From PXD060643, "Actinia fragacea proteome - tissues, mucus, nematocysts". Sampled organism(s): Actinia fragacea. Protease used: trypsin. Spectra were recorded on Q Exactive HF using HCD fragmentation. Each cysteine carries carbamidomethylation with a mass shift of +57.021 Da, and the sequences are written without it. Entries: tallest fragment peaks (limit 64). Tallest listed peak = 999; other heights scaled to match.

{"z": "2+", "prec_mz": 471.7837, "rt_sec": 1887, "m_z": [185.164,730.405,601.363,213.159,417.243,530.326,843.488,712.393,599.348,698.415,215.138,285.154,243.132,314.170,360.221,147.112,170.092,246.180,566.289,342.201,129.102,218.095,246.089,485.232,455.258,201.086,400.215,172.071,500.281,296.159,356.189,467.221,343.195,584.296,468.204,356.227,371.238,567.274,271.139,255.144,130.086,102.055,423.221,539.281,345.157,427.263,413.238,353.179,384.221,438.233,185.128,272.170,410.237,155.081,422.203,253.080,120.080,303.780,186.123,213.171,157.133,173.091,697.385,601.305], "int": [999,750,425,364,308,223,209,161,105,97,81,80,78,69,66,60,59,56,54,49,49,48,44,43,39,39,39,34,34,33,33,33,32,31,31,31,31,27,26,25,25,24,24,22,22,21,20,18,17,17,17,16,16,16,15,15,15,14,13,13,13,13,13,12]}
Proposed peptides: {"VLEALGNVK": "near certain, 99%"}
Modified residues: none
Monoisotopic mass: 941.5546 Da
Matched intensity: 81%
Cleavage: one end was not made by the enzyme
Order taken from the database: none
Fragment matches: 102.055 is imm E | 129.102 is y1-H2O | 130.086 is y1-NH3 | 147.112 is y1 | 157.133 is AL-CO internal | 172.071 is GN internal | 173.091 is EA-CO internal | 185.128 is AL internal | 185.164 is a2 | 201.086 is EA internal | 213.159 is b2 | 215.138 is LE-CO internal | 243.132 is LE internal | 246.180 is y2 | 271.139 is GNV internal | 285.154 is LGN internal | 296.159 is LEA-H2O internal | 314.170 is LEA internal | 342.201 is b3 | 343.195 is y3-NH3 | 356.189 is ALGN internal | 360.221 is y3 | 384.221 is LGNV internal | 400.215 is y4-NH3 | 413.238 is b4 | 417.243 is y4 | 530.326 is y5 | 601.363 is y6 | 697.385 is b7 | 712.393 is y7-H2O | 730.405 is y7 | 843.488 is y8